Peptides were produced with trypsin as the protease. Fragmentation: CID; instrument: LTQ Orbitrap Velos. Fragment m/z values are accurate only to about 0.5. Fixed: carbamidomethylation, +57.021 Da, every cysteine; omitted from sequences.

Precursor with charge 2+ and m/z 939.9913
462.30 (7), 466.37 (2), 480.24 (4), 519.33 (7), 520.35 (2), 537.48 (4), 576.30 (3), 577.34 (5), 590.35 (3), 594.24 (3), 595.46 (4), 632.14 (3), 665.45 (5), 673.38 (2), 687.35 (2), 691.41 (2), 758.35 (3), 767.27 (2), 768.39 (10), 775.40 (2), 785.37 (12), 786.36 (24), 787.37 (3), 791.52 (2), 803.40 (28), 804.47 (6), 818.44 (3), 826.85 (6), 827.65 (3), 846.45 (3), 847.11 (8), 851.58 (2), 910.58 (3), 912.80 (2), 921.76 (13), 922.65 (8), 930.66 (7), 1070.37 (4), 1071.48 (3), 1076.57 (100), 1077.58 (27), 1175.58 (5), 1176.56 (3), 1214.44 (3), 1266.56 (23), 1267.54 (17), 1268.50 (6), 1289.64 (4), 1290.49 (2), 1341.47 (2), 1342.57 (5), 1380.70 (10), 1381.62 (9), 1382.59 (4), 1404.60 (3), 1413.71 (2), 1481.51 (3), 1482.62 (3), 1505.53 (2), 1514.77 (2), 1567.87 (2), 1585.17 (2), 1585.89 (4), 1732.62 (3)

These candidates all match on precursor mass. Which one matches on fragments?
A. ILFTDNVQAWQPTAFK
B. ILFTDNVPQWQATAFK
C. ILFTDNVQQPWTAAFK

Candidate B: ILFTDNVPQWQATAFK. How many b and y ions does each candidate match? 14 for A, 18 for B and 13 for C.

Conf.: 0.99
Matched peaks: y4 = 466.37; y5-H2O = 519.33; y5 = 537.48; b5 = 590.35; y6 = 665.45; b6-NH3 = 687.35; a7 = 775.40; b7-H2O = 785.37; b7-NH3 = 786.36; b7-NH3 isotope = 787.37; b7 = 803.40; b7 isotope = 804.47; y14++ = 826.85; y7 = 851.58; y9 = 1076.57; y9 isotope = 1077.58; y10 = 1175.58; y10 isotope = 1176.56; b10 = 1214.44; y11 = 1289.64; y11 isotope = 1290.49; b11 = 1342.57; y12 = 1404.60; b12 = 1413.71; b13 = 1514.77; b14-H2O = 1567.87; b14 = 1585.89